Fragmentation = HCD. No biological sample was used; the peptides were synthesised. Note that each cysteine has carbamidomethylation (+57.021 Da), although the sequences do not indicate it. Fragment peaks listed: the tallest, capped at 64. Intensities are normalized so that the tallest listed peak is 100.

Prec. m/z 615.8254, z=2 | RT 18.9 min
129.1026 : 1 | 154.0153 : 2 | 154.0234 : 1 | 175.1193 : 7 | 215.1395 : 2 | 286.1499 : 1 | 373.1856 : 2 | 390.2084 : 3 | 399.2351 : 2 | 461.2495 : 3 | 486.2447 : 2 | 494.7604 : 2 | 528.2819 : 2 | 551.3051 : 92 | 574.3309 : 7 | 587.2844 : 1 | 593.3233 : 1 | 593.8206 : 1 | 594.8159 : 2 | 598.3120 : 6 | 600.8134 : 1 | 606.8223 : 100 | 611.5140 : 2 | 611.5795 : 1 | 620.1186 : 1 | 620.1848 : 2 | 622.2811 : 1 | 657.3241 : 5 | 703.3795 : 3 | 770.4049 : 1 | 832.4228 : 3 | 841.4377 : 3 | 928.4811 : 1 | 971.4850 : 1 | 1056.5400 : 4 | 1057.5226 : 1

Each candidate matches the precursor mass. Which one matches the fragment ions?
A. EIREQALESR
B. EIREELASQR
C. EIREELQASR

(B)
Compare the matched b and y ions: 8 for A, 15 for B and 12 for C.

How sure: firm, 99%
Ions assigned: 175.1193: y_1 | 390.2084: y_3 | 461.2495: y_4 | 574.3309: y_5 | 703.3795: y_6 | 832.4228: y_7 | 494.7604: y_8^2 | 551.3051: y_9^2 | 399.2351: b_3 | 528.2819: b_4 | 657.3241: b_5 | 770.4049: b_6 | 841.4377: b_7 | 928.4811: b_8 | 1056.5400: b_9 | 286.1499: y_2-NH3 | 373.1856: y_3-NH3 | 971.4850: y_8-NH3 | 486.2447: y_8-NH3^2 | 215.1395: a_2 | 606.8223: p-H2O^2